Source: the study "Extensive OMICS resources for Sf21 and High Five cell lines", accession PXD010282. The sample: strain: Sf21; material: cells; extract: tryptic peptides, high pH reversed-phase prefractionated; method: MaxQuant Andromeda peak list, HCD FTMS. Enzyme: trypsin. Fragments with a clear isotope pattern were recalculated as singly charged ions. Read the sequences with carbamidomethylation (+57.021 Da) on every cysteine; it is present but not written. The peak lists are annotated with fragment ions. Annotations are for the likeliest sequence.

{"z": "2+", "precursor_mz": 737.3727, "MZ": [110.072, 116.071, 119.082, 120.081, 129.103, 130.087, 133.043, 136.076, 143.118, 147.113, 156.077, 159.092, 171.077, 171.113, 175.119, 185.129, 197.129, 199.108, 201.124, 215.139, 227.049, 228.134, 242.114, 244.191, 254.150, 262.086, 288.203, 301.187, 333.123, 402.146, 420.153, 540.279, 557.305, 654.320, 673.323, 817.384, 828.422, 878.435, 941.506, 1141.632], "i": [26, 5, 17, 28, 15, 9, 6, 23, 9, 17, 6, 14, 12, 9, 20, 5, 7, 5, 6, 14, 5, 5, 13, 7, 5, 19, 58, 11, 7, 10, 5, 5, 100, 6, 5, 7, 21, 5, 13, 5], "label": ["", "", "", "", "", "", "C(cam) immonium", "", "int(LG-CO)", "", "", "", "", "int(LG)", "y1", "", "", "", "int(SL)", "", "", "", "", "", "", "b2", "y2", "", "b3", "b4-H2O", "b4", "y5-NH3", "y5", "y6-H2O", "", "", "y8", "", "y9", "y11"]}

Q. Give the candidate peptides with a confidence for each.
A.
1. TCASLLGVDPGDLR | 0.99

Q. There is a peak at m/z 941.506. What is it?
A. The peak at m/z 941.506 comes from y9, that is, the last 9 residues (LGVDPGDLR), charge 1+.

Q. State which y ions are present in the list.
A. y1, y2, y5, y8, y9 and y11.

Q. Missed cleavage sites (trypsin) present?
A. No.